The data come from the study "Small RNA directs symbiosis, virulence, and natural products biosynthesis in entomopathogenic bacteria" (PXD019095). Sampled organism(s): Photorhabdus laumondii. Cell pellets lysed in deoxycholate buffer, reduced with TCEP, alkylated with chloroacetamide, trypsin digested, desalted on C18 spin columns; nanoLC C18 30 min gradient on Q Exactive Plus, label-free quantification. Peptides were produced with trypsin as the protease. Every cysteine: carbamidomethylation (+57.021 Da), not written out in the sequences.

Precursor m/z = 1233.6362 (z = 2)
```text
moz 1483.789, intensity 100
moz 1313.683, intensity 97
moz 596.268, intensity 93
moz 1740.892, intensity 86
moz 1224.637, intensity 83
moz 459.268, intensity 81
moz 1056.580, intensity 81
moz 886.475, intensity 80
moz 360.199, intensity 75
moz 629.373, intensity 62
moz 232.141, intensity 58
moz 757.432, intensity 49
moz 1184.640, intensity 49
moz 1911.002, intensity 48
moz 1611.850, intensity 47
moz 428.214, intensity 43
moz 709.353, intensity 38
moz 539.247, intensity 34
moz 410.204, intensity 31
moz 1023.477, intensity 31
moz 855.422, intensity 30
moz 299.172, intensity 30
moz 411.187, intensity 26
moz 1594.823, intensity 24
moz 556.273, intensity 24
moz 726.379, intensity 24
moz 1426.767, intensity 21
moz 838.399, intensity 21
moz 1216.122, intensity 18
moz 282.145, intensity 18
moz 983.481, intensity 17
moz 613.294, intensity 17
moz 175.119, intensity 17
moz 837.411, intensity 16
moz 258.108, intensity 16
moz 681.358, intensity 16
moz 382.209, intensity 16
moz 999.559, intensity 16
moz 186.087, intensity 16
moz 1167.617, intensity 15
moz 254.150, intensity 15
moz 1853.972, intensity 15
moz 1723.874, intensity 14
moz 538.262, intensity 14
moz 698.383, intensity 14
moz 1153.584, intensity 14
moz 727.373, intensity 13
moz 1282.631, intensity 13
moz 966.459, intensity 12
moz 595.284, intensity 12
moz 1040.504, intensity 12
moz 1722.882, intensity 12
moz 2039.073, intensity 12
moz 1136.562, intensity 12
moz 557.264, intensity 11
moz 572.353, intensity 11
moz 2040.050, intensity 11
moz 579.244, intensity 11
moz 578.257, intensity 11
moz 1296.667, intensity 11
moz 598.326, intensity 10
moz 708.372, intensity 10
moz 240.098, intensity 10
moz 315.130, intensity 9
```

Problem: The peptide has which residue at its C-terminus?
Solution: Arginine (R).

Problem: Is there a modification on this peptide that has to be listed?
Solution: No modifications to list.

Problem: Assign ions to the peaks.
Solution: [(175.119, "y1"), (232.141, "y2"), (360.199, "y3"), (459.268, "y4"), (572.353, "y5"), (629.373, "y6"), (757.432, "y7"), (886.475, "y8"), (999.559, "y9"), (1056.580, "y10"), (1184.640, "y11"), (1313.683, "y12"), (1426.767, "y13"), (1483.789, "y14"), (1611.850, "y15"), (1740.892, "y16"), (1853.972, "y17"), (1911.002, "y18"), (186.087, "b2"), (299.172, "b3"), (428.214, "b4"), (556.273, "b5"), (613.294, "b6"), (726.379, "b7"), (855.422, "b8"), (983.481, "b9"), (1040.504, "b10"), (1153.584, "b11"), (1282.631, "b12"), (1167.617, "y11-NH3"), (1296.667, "y12-NH3"), (1594.823, "y15-NH3"), (1722.882, "y16-H2O"), (1723.874, "y16-NH3"), (282.145, "b3-NH3"), (410.204, "b4-H2O"), (411.187, "b4-NH3"), (538.262, "b5-H2O"), (539.247, "b5-NH3"), (595.284, "b6-H2O"), (596.268, "b6-NH3"), (708.372, "b7-H2O"), (709.353, "b7-NH3"), (837.411, "b8-H2O"), (838.399, "b8-NH3"), (966.459, "b9-NH3"), (1023.477, "b10-NH3"), (1136.562, "b11-NH3"), (698.383, "a7"), (1224.637, "parent-H2O(2+)"), (240.098, "int EQ-H2O"), (258.108, "int EQ"), (315.130, "int EQG"), (727.373, "b7+i")]

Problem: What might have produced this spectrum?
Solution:
* QGIEQGIEQGIEQGIEQGIVQGR, probability 99%